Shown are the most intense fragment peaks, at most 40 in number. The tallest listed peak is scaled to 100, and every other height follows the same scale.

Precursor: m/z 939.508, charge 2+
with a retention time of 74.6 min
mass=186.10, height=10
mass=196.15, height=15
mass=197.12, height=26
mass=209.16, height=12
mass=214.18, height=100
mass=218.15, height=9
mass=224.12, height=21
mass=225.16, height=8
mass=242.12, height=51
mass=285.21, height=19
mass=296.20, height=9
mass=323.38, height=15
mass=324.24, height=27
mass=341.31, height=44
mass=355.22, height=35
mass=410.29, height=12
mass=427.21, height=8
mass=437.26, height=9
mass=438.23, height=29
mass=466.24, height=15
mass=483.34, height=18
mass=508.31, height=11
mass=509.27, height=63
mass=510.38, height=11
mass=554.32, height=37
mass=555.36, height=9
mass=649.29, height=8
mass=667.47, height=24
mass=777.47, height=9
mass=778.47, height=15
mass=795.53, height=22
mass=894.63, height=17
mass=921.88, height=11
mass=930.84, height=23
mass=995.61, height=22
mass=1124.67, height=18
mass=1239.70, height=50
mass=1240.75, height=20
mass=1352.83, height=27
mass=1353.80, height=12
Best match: QLVNALDETVQLAQHAK - almost certain
Modified residues: none
Intensity explained: 85%
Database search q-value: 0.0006
Protein: Putative peptidase domain-containing protein (FOXG_11712, A0A0J9WR72)
Species: Fusarium oxysporum
Precursor neutral mass: 1877.001 Da
Peak assignments: a2 = 214.18, y2 = 218.15, b2-H2O = 224.12, b2 = 242.12, b3-H2O = 323.38, b3-NH3 = 324.24, b3 = 341.31, y3 = 355.22, b4-H2O = 437.26, b4-NH3 = 438.23, y4-NH3 = 466.24, y4 = 483.34, b5-H2O = 508.31, b5-NH3 = 509.27, b5-NH3 M+1 = 510.38, y5 = 554.32, y5 M+1 = 555.36, y6 = 667.47, y7-H2O = 777.47, y7-NH3 = 778.47, y7 = 795.53, y8 = 894.63, precursor-H2O++ = 930.84, y9 = 995.61, y10 = 1124.67, y11 = 1239.70, y11 M+1 = 1240.75, y12 = 1352.83, y12 M+1 = 1353.80

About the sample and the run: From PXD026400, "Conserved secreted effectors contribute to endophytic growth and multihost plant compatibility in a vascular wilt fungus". The sample was prepared from Fusarium oxysporum f. sp. lycopersici 4287. Sample details: strain: 4287; extract: secreted proteins, 3 kDa cutoff concentrate, in-gel trypsin digest. Cleaved with trypsin. Instrument used: LTQ Orbitrap Elite. Fragment masses are of low resolution, good to about 0.5 m/z.